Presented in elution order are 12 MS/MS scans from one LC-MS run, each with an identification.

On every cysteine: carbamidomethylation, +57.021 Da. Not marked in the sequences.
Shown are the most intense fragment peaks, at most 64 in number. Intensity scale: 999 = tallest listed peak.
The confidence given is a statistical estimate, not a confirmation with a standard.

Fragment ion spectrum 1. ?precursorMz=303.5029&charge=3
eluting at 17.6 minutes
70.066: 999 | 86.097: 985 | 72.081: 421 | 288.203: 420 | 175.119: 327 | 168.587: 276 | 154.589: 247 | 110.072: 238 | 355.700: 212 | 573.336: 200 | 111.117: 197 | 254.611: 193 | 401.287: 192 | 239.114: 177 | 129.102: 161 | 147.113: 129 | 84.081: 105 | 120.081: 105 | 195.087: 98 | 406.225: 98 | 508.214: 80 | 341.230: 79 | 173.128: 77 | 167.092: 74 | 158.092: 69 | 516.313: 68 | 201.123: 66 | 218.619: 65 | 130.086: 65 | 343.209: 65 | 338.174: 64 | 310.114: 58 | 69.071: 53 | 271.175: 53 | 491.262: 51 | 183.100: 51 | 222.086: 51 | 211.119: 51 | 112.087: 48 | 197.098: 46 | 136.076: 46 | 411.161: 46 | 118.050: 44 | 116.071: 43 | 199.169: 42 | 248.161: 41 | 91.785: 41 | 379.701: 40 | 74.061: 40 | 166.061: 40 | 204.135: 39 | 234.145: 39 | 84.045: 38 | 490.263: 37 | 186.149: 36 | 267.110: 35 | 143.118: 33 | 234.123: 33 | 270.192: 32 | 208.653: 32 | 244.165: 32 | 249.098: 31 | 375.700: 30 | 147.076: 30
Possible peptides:
#1 PTHGDIIR, 0.90
Modified residues: none
Fragment assignments:
70.07  immonium P
74.06  immonium T
86.10  immonium L/I
110.07  immonium H
112.09  immonium R-NH3
158.09  y1-NH3
167.09  int(HG-CO)
168.59  b3 2+
175.12  y1
195.09  int(HG)
197.10  b4 2+
211.12  int(TH-CO)
239.11  int(TH)
254.61  b5 2+
270.19  y2-H2O
271.18  y2-NH3
288.20  y2
310.11  int(HGD)
355.70  y6 2+
401.29  y3
406.23  y7 2+
411.16  int(THGD)
508.21  b5
516.31  y4
573.34  y5

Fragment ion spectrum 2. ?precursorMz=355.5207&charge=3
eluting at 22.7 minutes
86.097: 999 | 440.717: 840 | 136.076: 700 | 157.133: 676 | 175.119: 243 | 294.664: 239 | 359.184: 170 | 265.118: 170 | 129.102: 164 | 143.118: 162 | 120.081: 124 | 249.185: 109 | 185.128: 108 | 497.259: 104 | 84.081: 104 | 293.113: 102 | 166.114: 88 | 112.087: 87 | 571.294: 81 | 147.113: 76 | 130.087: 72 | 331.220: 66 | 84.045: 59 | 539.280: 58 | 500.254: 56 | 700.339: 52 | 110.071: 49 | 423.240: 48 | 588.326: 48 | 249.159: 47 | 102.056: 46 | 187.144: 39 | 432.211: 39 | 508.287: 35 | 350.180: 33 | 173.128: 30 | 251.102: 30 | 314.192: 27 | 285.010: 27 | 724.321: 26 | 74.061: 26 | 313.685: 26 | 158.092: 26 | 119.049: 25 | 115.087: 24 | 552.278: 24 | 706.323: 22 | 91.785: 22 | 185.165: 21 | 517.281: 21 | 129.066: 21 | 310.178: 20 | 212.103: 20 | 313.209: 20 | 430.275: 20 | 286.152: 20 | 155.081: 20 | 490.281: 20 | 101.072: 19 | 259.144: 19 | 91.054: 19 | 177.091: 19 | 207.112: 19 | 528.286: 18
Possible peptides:
#1 ALYEAGERR, 0.99
Modified residues: none; Species: Mus musculus
Fragment assignments:
84.05  immonium E-H2O
86.10  immonium L/I
101.07  int(AG-CO)
102.06  immonium E
112.09  immonium R-NH3
129.07  int(AG)
136.08  immonium Y
157.13  a2
158.09  y1-NH3
166.11  y2 2+
175.12  y1
185.13  b2
259.14  y4 2+
265.12  int(YE-CO)
286.15  y5-NH3 2+
293.11  int(YE)
294.66  y5 2+
313.21  y2-H2O
314.19  y2-NH3
331.22  y2
350.18  y6-H2O 2+
359.18  y6 2+
440.72  y7 2+
497.26  y8 2+
500.25  y4-NH3
517.28  y4
571.29  y5-NH3
588.33  y5
700.34  y6-NH3

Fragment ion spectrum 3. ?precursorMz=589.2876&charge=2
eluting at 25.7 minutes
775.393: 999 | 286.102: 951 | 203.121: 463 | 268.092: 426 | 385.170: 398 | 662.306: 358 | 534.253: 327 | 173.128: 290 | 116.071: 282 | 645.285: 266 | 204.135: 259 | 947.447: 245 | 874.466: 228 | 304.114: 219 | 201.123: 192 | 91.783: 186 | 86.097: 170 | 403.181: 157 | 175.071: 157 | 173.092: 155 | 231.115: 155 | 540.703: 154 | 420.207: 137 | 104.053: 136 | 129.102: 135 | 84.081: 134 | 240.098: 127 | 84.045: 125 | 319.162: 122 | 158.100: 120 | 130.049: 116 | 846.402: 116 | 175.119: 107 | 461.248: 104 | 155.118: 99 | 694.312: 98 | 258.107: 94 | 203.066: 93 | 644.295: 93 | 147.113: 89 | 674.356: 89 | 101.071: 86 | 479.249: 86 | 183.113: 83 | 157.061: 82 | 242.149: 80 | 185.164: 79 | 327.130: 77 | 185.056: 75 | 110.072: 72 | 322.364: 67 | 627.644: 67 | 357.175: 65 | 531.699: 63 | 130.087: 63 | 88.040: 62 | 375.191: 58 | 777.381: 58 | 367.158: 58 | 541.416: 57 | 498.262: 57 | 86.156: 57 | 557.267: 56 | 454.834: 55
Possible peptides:
#1 DSTVLQNTDGK, 0.99
Modified residues: none; Species: Mus musculus
Fragment assignments:
84.05  immonium Q-NH3
84.08  immonium K-NH3
86.10  immonium L/I
88.04  a1
101.07  immonium Q
129.10  y1-H2O
130.09  y1-NH3
147.11  y1
173.13  int(TV-CO)
175.07  a2
183.11  int(TV-H2O)
185.06  b2-H2O
201.12  int(TV)
203.07  b2
204.14  y2
242.15  int(LQ)
286.10  b3-H2O
304.11  b3
319.16  y3
385.17  b4-H2O
403.18  b4
420.21  y4
479.25  y9-H2O 2+
498.26  b5-H2O
534.25  y5
644.30  y6-H2O
645.29  y6-NH3
662.31  y6
775.39  y7
874.47  y8

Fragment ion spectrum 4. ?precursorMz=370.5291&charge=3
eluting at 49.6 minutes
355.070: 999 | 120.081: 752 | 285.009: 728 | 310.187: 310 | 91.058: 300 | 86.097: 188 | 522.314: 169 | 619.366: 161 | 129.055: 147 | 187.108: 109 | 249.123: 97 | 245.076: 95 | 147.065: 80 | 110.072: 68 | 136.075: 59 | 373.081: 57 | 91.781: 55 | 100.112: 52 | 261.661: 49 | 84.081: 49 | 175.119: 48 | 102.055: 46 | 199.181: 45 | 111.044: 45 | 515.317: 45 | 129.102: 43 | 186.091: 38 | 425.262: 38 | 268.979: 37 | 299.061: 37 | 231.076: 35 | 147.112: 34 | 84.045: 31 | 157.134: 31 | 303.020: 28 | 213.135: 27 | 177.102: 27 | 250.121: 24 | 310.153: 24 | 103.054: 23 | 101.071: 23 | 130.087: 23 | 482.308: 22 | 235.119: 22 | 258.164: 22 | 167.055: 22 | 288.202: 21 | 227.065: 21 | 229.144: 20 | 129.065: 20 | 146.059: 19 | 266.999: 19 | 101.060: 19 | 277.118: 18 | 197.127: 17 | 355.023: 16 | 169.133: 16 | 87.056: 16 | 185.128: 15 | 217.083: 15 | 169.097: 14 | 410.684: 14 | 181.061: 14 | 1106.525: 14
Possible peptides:
#1 FEDVPPHIR, 0.99
Modified residues: none; Species: Mus musculus
Fragment assignments:
84.05  immonium E-H2O
86.10  immonium L/I
102.06  immonium E
110.07  immonium H
120.08  immonium F
175.12  y1
213.14  y3 2+
249.12  a2
261.66  y4 2+
277.12  b2
288.20  y2
310.19  y5 2+
425.26  y3
522.31  y4
619.37  y5

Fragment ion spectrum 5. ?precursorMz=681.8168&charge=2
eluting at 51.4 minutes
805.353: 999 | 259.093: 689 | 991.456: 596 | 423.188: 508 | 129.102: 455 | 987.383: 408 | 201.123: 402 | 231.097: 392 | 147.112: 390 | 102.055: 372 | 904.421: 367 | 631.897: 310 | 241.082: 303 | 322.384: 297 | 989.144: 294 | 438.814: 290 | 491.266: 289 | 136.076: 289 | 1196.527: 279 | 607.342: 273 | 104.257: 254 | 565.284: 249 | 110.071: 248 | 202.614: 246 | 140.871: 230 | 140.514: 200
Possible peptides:
#1 EEISVEDEAVDK, 0.90
Modified residues: none; Species: Mus musculus
Fragment assignments:
102.06  a1
129.10  y1-H2O
147.11  y1
201.12  int(IS)
231.10  a2
241.08  b2-H2O
259.09  b2
805.35  y7
904.42  y8
991.46  y9

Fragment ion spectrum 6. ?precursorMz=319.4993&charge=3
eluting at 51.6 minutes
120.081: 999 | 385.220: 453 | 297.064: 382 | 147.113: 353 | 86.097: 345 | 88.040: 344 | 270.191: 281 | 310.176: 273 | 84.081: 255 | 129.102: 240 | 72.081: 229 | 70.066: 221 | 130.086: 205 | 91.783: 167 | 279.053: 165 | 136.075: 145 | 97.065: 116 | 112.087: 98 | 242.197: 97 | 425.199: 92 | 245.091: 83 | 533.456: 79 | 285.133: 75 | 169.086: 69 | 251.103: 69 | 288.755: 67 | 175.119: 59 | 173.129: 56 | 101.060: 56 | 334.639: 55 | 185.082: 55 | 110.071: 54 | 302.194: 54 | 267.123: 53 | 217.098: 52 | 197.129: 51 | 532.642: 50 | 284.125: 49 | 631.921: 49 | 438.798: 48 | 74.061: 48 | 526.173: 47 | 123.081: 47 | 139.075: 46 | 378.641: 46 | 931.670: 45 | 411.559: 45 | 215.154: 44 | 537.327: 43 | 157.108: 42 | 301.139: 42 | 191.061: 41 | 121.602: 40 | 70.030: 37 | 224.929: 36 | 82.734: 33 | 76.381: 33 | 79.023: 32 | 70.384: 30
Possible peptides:
#1 RLDFDYK, 0.95
Modified residues: none
Fragment assignments:
74.06  y1 2+
84.08  immonium K-NH3
86.10  immonium L/I
88.04  immonium D
112.09  immonium R-NH3
120.08  immonium F
129.10  y1-H2O
130.09  y1-NH3
136.08  immonium Y
147.11  y1
242.20  a2
270.19  b2
310.18  y2
385.22  b3
425.20  y3

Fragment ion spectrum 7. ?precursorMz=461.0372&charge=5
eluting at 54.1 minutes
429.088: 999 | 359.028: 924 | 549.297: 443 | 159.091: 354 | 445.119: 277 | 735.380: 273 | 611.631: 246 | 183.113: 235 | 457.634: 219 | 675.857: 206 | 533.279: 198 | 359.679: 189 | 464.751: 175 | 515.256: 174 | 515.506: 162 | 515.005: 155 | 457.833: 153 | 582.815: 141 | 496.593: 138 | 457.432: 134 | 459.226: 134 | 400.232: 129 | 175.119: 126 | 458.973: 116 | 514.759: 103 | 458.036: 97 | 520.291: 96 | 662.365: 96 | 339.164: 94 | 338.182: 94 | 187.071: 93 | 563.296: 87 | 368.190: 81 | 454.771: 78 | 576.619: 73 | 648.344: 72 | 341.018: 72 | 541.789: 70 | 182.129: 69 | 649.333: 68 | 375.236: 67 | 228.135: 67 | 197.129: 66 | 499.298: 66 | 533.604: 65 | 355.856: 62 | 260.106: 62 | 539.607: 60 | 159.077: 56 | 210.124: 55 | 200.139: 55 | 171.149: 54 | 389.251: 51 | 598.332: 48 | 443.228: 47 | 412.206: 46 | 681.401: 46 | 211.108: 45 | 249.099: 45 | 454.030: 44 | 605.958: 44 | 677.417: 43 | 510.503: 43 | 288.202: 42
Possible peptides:
#1 QVQLSEEHWVHESGRPVQR, 0.99
Modified residues: none; Species: Mus musculus
Fragment assignments:
159.09  immonium W
175.12  y1
200.14  a2
210.12  b2-H2O
211.11  b2-NH3
228.14  b2
338.18  b3-H2O
339.16  b3-NH3
355.86  y9 3+
400.23  y7 2+
457.43  p-H2O 5+
457.63  p-NH3 5+
457.83  p-NH3 5+ 13C
458.04  p-NH3 5+ 13C2
464.75  y8 2+
496.59  y12 3+
499.30  y4
533.28  y9 2+
539.61  y13 3+
582.82  y10 2+
611.63  y15 3+
649.33  y16 3+
675.86  y11 2+
735.38  y12-H2O 2+

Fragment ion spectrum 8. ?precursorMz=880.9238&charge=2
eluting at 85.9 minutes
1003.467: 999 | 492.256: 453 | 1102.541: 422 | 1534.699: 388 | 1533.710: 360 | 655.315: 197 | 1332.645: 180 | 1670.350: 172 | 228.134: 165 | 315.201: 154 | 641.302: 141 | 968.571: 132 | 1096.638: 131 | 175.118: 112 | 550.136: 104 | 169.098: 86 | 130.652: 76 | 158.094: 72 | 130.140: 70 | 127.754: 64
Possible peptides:
#1 VQSGTWVGYQYPGYR, 0.90
Modified residues: none; Species: Mus musculus
Fragment assignments:
158.09  y1-NH3
175.12  y1
228.13  b2
492.26  y4
641.30  b6-H2O
655.32  y5
1003.47  y8
1102.54  y9
1533.71  y13

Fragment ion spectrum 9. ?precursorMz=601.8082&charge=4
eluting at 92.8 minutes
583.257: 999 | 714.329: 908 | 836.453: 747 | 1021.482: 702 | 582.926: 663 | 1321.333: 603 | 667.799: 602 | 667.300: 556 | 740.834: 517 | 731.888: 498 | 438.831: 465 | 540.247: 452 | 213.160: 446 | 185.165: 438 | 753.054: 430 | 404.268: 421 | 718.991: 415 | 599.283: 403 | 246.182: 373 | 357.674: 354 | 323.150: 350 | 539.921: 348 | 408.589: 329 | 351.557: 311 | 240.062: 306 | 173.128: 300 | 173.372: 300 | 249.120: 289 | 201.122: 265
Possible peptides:
#1 FTDRGHFQNTEFHELISVVK, 0.90
Modified residues: none; Species: Mus musculus
Fragment assignments:
173.13  y3 2+
246.18  y2
249.12  b2
357.67  b6 2+
539.92  b13 3+
582.93  b14 3+
583.26  b14 3+ 13C
667.30  b11 2+
667.80  b11 2+ 13C
714.33  b6
740.83  b12 2+
753.05  y19 3+
1021.48  b17-H2O 2+

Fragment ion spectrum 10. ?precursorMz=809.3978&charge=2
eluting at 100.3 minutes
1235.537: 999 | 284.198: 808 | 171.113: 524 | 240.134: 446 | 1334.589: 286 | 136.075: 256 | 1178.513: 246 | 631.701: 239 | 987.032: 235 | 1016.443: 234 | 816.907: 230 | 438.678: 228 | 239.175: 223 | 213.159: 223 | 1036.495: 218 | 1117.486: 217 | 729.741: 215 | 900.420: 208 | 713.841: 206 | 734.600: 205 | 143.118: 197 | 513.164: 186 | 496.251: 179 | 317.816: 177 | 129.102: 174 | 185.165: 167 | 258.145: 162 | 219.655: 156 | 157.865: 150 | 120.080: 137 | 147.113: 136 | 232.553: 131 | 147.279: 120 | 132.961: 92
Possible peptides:
#1 AVLVGYDEQFSFSR, 0.90
Modified residues: none; Species: Mus musculus
Fragment assignments:
120.08  immonium F
136.08  immonium Y
143.12  a2
171.11  b2
185.17  int(VL-CO)
213.16  int(VL)
284.20  b3
496.25  y4
900.42  y7
1178.51  y9
1235.54  y10
1334.59  y11

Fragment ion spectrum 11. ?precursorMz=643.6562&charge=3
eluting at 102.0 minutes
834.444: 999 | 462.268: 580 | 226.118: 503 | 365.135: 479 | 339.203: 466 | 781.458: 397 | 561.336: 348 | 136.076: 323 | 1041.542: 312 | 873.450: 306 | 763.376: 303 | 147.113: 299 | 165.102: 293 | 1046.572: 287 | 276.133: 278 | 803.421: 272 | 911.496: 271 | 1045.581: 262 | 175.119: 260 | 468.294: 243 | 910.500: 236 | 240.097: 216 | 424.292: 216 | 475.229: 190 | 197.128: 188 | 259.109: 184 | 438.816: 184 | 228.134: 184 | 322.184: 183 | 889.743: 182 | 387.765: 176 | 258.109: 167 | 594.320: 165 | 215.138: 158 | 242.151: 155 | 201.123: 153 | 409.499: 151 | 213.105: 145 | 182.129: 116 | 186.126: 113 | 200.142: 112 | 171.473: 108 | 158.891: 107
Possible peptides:
#1 FQQVQEQMEAEIAHLK, 0.90
Modified residues: none; Species: Mus musculus
Fragment assignments:
147.11  y1
259.11  b2-NH3
276.13  b2
468.29  y4
781.46  y7
910.50  y8
911.50  y8 13C
1041.54  y9

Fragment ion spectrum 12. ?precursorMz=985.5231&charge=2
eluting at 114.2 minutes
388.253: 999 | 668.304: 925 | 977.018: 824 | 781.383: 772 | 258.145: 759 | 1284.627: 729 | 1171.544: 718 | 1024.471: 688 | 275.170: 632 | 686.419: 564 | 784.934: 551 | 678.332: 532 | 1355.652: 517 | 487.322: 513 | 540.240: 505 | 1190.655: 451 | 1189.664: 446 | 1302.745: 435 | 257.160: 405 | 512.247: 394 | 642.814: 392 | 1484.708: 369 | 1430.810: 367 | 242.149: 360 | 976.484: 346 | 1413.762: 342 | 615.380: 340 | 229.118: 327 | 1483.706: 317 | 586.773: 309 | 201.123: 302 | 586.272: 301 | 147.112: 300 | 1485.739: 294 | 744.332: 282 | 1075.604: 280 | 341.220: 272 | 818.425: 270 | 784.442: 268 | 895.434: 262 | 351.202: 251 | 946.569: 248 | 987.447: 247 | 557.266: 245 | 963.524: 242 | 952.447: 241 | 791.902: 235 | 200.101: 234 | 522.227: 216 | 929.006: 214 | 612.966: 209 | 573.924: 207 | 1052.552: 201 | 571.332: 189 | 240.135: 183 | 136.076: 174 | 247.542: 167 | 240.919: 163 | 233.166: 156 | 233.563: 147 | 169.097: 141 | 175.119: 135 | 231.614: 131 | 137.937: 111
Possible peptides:
#1 DLSSHQLNEFLAQVLQK, 0.99
Modified residues: none; Species: Mus musculus
Fragment assignments:
147.11  y1
200.10  int(AQ)
201.12  a2
229.12  b2
242.15  int(QL)
257.16  y2-H2O
258.15  y2-NH3
275.17  y2
341.22  int(QVL)
388.25  y3
487.32  y4
512.25  a5
522.23  b5-H2O
540.24  b5
586.27  b10 2+
586.77  b10 2+ 13C
615.38  y5
642.81  b11 2+
668.30  b6
678.33  b12 2+
686.42  y6
781.38  b7
784.44  y13 2+
791.90  b14 2+
895.43  b8
946.57  y8
977.02  p-NH3 2+
1024.47  b9
1075.60  y9
1171.54  b10
1189.66  y10
1284.63  b11
1302.75  y11
1355.65  b12
1413.76  y12-NH3
1430.81  y12
1483.71  b13
1484.71  b13 13C

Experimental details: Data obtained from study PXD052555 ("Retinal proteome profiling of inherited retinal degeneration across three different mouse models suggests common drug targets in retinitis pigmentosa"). Source species: Mus musculus. Enzymatic digestion was performed using trypsin. Instrument: Q Exactive (fragmentation by HCD).